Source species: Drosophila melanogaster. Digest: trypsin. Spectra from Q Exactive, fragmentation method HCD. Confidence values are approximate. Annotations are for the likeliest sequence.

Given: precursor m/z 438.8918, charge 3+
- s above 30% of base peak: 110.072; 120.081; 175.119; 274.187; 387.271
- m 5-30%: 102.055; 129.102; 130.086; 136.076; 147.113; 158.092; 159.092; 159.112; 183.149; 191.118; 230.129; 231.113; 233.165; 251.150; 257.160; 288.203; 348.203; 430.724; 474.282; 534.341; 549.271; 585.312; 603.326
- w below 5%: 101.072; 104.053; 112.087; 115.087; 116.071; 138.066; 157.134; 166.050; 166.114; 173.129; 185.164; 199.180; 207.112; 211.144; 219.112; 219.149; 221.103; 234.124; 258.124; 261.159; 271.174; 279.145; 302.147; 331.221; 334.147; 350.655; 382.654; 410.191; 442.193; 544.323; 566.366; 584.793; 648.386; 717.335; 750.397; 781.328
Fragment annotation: 175.119 y(1) | 274.187 y(2) | 387.271 y(3) | 534.341 y(4) | 648.386 y(5) | 211.144 b(2) | 348.203 b(3) | 334.147 b(6)++ | 781.328 b(7) | 158.092 y(1)-NH3 | 257.160 y(2)-NH3 | 717.335 b(7)-CH4SO | 382.654 b(7)-NH3++ | 183.149 a(2) | 233.165 int(FI-CO) | 251.150 int(IH) | 261.159 int(FI) | 104.053 imm. M | 110.072 imm. H | 112.087 imm. R-NH3 | 120.081 imm. F
Leading candidate: PIHM[+15.9949]GDNFIVR
P(correct): 99%
Not ruled out: nothing close
Formula: C58H91N17O16S
Calculated monoisotopic mass: 1313.6550 Da
Intensity explained: 54%
Bond coverage: 7 of 10
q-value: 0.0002
Observed mass: 1313.654 Da
Order not shown by the fragments: P1-I2, M4-D6